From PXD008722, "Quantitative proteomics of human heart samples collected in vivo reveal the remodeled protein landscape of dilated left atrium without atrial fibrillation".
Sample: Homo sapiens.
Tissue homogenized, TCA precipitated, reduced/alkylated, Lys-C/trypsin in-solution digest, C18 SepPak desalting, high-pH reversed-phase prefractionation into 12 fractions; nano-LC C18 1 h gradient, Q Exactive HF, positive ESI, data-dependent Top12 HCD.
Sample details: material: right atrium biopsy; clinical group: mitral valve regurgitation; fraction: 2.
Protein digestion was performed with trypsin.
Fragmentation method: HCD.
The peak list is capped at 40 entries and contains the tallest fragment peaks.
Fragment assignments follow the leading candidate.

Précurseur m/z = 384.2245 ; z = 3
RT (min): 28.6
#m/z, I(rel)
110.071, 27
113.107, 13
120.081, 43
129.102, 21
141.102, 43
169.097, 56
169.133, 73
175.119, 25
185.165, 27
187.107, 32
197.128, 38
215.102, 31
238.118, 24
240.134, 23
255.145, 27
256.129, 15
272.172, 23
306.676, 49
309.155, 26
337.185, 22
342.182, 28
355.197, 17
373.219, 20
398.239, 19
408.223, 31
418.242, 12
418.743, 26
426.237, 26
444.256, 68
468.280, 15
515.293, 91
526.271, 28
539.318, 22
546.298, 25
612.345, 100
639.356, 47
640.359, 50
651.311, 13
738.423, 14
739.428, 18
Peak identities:
y1: 175.12
y2: 272.17
y3: 373.22
y4: 444.26
y5: 515.29
y6: 612.35
y6^2: 306.68
b2: 169.10
b3: 240.13
b5: 426.24
b6: 539.32
y2-17: 255.15
b4-18: 309.16
b5-18: 408.22
a2: 141.10
a5: 398.24
internal SV: 187.11
internal PAS-18: 238.12
internal PAS: 256.13
internal PASV: 355.20
internal PASVL: 468.28
Best match: APASVLPAATPR
Confidence: 0.99
Modified residues: none; Precursor error: +0.9 ppm; Explained intensity: 57%; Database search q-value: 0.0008; Source protein: cAMP-dependent protein kinase type II-alpha regulatory subunit (PRKAR2A, P13861); Protein's organism: Homo sapiens; Order taken from the database: A1-P2, S4-V5